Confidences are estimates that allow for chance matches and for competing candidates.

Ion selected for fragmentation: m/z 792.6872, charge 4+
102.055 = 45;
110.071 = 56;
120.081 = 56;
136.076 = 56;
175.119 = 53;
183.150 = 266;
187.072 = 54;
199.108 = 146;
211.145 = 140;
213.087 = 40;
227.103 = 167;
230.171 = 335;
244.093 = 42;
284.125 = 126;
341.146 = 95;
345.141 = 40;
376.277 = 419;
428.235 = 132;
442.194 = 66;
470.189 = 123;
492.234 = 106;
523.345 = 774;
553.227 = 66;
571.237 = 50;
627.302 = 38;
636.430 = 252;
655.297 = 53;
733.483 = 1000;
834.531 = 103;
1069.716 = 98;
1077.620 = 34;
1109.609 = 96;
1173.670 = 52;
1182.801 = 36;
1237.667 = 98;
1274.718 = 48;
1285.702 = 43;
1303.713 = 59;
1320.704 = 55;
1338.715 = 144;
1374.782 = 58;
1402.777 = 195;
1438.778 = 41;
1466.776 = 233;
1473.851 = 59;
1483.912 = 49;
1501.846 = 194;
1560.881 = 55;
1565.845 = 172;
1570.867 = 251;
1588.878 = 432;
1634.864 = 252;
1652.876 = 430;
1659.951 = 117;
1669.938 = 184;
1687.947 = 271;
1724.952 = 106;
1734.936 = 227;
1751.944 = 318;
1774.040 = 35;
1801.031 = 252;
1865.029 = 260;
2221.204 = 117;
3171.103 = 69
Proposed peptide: [TMT6plex]-M[Oxidation]DYPK[TMT6plex]QTQVSVLPEGGETPLFK[TMT6plex] (prob. 0.99)
Monoisotopic mass: 3166.7193 Da | Error: +0.1 ppm | Cleavages seen: 16 of 21 | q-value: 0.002 | From protein: Gelsolin (GSN, P06396) | Protein positions: 369-390 | Protein's organism: Homo sapiens | Measured neutral mass: 3166.720 Da
Peak labels:
  376.28 y1
  523.35 y2
  636.43 y3
  733.48 y4
  834.53 y5
  1077.62 y8
  1303.71 y10
  492.23 b2
  655.30 b3
  1109.61 b5
  1237.67 b6
  1338.72 b7
  1466.78 b8
  1565.85 b9
  1652.88 b10
  1751.94 b11
  1865.03 b12
  1285.70 y10-18
  428.24 b2-64
  1173.67 b6-64
  1274.72 b7-64
  1320.70 b7-18
  1402.78 b8-64
  1501.85 b9-64
  1588.88 b10-64
  1634.86 b10-18
  1687.95 b11-64
  1801.03 b12-64
  627.30 a3
  1438.78 a8
  183.15 internal-LP-28
  187.07 internal-EG
  199.11 internal-TP
  211.15 internal-LP
  227.10 internal-PE
  244.09 internal-EGG
  284.13 internal-PEG
  341.15 internal-PEGG
  345.14 internal-GGET
  470.19 internal-PEGGE
  571.24 internal-PEGGET
  102.06 E immonium
  120.08 F immonium
  136.08 Y immonium
  230.17 tag ion

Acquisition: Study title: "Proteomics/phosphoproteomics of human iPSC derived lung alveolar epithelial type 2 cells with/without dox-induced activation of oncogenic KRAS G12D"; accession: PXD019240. The sample under study is from Homo sapiens. Sample conditions: strain: iPSC line with NKX2-1 GFP and SFTPC tdTomato reporters; material: iPSC-derived alveolar epithelial type 2 cells; genotype: doxycycline-inducible KRAS G12D in AAVS1; extract: whole proteome; tmt mix: doxycycline vs vehicle. Proteins were proteolysed with trypsin. Acquisition was done on Q Exactive HF-X. Where isotope peaks gave a fragment's charge, it was converted to its singly charged m/z.